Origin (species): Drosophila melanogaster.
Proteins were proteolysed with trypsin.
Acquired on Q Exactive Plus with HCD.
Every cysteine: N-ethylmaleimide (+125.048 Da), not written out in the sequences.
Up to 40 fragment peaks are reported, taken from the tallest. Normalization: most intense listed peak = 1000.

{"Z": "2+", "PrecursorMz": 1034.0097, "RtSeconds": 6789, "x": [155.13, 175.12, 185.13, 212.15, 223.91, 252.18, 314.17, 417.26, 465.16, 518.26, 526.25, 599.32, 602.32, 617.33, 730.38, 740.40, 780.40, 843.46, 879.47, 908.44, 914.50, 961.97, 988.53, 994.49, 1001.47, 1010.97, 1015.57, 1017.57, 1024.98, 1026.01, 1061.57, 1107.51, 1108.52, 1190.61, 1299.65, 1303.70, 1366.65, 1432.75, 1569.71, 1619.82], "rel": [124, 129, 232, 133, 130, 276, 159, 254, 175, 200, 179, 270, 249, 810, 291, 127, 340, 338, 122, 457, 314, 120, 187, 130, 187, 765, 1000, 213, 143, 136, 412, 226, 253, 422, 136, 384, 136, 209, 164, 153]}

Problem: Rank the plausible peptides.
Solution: VTTM[Oxidation]DAELEFAIQSTTTGK[Label:13C(6)15N(2)]
Certainty: very high
Other contenders: -

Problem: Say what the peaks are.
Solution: 155.13 [y1] | 212.15 [y2] | 602.32 [y6] | 730.38 [y7] | 843.46 [y8] | 914.50 [y9] | 1061.57 [y10] | 1190.61 [y11] | 1303.70 [y12] | 1432.75 [y13] | 314.17 [int. AEL] | 465.16 [int. TTM[Oxidation]D]

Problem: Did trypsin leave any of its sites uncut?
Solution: Missed sites: 0.

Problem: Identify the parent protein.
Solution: Moesin/ezrin/radixin homolog 1 (Moe, P46150), residues 10 to 28; number of other genes with the same peptide: 1.